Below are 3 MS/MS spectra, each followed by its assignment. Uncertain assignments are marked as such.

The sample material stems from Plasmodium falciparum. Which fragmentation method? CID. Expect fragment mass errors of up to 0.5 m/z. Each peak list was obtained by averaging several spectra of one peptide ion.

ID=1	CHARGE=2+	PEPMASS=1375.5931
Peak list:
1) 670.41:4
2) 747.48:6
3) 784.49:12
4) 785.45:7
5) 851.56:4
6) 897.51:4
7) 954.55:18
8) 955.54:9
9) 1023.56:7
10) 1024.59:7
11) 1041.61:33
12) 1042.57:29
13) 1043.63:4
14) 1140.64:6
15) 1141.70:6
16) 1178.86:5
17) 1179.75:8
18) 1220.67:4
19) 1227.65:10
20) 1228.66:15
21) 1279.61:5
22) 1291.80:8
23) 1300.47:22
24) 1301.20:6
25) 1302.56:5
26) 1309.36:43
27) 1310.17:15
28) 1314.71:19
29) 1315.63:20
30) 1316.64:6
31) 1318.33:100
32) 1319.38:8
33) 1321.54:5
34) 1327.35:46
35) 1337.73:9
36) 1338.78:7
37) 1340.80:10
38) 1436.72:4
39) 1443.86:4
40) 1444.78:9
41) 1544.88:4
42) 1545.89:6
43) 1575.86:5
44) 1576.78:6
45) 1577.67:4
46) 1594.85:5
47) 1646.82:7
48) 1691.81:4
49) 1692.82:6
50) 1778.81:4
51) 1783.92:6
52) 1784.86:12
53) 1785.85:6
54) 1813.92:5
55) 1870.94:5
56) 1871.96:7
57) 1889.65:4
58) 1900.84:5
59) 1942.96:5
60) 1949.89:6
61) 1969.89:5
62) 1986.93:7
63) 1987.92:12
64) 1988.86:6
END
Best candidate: YNTSNLASSS[Phospho]TTESSVSGLNTNEAHV - 0.35; alternatively YNTSNLASS[Phospho]STTESSVSGLNTNEAHV - 0.30; alternatively YNTSNLASSST[Phospho]TESSVSGLNTNEAHV - 0.15; alternatively YNTSNLAS[Phospho]SSTTESSVSGLNTNEAHV - 0.10
Assignments (top candidate):
  670.41 y6
  747.48 b7-NH3
  784.49 y7
  785.45 y7 13C
  851.56 b8
  897.51 y8
  954.55 y9
  955.54 y9 13C
  1023.56 y10-H2O
  1024.59 y10-NH3
  1041.61 y10
  1140.64 y11
  1227.65 y12
  1279.61 a12
  1314.71 y13
  1436.72 b13
  1443.86 y14
  1544.88 y15
  1691.81 b16-H2O
  1692.82 b16-NH3
  1778.81 b17-H2O
  1949.89 b19-NH3
  1969.89 y19-NH3
  1986.93 y19

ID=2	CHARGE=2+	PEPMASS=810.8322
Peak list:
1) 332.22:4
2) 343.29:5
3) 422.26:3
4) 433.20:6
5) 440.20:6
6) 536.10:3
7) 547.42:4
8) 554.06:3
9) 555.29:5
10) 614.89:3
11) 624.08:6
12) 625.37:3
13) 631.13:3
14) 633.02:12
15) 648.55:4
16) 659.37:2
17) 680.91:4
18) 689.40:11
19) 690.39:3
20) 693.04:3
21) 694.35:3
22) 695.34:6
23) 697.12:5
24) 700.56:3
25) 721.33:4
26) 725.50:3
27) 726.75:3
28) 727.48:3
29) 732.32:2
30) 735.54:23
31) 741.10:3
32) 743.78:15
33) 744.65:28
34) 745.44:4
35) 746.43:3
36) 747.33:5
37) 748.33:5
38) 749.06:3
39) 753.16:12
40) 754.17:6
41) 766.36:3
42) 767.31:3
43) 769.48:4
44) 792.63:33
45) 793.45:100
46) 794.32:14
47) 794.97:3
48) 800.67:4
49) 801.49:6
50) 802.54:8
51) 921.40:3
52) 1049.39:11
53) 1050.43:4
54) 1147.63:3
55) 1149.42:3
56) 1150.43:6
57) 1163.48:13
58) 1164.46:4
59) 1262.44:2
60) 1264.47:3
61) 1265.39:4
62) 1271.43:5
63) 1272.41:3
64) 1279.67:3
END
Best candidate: ENITNS[Phospho]M[Oxidation]STNTQGK - 0.80; alternatively ENITNSM[Oxidation]S[Phospho]TNTQGK - 0.15
Assignments (top candidate):
  332.22 y3
  433.20 y4
  440.20 b4-H2O
  547.42 y5
  555.29 b5-NH3
  633.02 y11²⁺
  689.40 y12²⁺
  721.33 b6-H2O
  735.54 y7
  1049.39 y9
  1050.43 y9 13C
  1163.48 y10
  1164.46 y10 13C
  1264.47 y11
  1271.43 b11-H2O
  1279.67 y12-H3PO4

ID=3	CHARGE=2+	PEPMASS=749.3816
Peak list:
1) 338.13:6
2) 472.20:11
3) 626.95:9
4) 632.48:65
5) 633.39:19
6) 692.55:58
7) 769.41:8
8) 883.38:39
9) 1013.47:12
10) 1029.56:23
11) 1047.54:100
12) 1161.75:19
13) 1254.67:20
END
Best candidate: LGS[Phospho]ISQSIDEIKK - 0.75; alternatively LGSIS[Phospho]QSIDEIKK - 0.15; alternatively LGSISQS[Phospho]IDEIKK - 0.10
Assignments (top candidate):
  338.13 b3
  472.20 y8-H2O²⁺ or y8-NH3²⁺
  632.48 y5
  633.39 y5 13C
  692.55 y12²⁺
  883.38 b9-H3PO4
  1029.56 y9-H2O
  1047.54 y9